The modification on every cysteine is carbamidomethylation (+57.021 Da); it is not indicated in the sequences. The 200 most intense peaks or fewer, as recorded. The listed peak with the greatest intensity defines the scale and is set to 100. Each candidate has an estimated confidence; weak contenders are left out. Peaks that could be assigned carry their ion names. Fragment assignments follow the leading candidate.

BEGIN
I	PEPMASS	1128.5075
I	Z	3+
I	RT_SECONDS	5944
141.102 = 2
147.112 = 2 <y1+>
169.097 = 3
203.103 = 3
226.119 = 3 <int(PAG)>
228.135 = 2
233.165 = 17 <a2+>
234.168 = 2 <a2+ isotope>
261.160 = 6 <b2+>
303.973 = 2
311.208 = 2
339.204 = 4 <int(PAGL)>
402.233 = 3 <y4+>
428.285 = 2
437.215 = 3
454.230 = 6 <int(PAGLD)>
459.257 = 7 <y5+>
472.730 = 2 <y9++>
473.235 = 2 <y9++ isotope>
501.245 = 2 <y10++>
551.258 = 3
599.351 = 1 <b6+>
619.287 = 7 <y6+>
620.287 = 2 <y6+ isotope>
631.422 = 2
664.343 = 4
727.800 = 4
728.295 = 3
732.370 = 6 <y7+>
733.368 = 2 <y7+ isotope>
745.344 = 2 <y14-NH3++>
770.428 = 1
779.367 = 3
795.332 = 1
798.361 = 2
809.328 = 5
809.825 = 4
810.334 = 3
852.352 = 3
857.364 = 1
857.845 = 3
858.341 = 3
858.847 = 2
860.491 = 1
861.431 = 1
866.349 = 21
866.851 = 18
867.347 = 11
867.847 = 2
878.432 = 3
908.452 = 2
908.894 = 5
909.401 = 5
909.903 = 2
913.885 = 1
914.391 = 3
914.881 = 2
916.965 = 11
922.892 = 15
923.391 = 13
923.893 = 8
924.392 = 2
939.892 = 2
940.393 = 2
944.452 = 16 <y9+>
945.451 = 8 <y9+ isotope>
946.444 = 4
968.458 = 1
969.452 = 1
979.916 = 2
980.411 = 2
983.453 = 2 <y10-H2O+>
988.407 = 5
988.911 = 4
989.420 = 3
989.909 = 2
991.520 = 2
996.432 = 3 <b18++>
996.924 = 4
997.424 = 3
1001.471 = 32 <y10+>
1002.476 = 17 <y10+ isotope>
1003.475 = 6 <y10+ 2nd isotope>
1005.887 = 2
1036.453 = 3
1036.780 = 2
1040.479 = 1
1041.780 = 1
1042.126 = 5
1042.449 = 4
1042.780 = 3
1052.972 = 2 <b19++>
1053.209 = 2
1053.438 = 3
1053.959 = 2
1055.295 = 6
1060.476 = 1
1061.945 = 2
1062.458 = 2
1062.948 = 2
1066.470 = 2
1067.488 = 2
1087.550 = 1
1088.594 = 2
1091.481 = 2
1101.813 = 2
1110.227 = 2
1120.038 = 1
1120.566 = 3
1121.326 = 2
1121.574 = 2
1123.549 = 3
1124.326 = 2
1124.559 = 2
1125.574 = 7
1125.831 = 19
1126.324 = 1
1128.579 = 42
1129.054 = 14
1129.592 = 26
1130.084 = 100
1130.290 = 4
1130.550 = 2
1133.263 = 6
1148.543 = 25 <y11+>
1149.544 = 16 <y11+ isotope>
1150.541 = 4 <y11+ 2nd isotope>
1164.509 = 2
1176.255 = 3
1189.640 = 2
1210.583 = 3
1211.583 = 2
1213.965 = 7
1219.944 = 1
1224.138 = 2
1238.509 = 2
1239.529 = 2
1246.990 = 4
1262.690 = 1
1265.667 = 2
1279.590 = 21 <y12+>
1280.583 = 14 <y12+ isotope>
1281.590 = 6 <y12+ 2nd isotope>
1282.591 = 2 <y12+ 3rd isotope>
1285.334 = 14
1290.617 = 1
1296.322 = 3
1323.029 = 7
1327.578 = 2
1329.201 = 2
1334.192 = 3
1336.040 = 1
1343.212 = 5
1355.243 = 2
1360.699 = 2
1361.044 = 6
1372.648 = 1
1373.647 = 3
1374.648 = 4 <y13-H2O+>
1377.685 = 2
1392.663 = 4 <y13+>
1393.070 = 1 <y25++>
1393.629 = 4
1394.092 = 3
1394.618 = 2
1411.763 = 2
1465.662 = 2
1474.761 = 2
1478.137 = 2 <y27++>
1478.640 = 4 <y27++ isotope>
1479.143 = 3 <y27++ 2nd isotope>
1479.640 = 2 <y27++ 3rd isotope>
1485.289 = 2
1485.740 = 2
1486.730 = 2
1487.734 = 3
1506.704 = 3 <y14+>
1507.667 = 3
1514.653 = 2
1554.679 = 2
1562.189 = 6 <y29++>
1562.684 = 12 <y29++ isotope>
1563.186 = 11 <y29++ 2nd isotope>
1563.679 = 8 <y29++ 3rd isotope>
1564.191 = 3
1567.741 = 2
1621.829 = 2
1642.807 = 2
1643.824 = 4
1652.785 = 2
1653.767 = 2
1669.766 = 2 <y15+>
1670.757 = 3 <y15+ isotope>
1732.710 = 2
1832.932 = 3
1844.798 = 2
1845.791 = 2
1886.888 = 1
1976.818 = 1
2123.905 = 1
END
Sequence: LFPAGLDQTDMHGDSEYNIMFGPDICGPGTK (high)
PTMs: only the fixed ones
Formula: C147H219N37O49S3
Theoretical neutral mass: 3382.4944 Da
Precursor mass error: +1.8 ppm
Share of listed intensity explained: 32%
Backbone bonds with an ion: 15 of 30
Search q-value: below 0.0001
Order not fixed by the main ion series: L1-F2, P3-A4, G5-L6, D7-E16, P23-D24, P28-T30

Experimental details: The sample was sourced from Bos taurus. The sample: material: testes parenchyma. Enzyme: trypsin. Fragment spectra were generated by HCD and measured on Q Exactive.